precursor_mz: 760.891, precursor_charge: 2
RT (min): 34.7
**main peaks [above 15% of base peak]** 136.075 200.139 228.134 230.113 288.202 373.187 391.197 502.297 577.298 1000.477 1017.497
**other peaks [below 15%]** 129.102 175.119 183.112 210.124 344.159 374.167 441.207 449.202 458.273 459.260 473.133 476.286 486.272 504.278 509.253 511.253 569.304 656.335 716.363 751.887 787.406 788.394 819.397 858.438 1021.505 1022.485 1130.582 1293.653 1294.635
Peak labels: 230.11: y2 +PN, 344.16: y3 +N, 441.21: y4 +P, 569.30: y5 +K, 656.34: y6 +S, 819.40: y7 +Y, 1017.50: y9 +PT, 509.25: y9^2, 1130.58: y10 +I, 1293.65: y11 +Y, 228.13: b2 +QV, 391.20: b3 +Y, 504.28: b4 +I, 1000.48: y9-17, 210.12: b2-18, 373.19: b3-18, 374.17: b3-17, 486.27: b4-18, 200.14: a2, 476.29: a4, 751.89: p-18^2, 449.20: internal PTYS, 577.30: internal PTYSK, 136.08: Imm-Y
Call: QVYIPTYSKPNPN (confidence 99%)
Mods: none
Theoretical neutral mass: 1519.7671 Da
Backbone bonds with an ion: 9 of 12
Protein: Metastasis-associated protein MTA3 (MTA3, Q9BTC8)
Location: 336-348
Protein's organism: Homo sapiens

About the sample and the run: The biological source of the sample is Homo sapiens. The spectra were recorded with HCD fragmentation.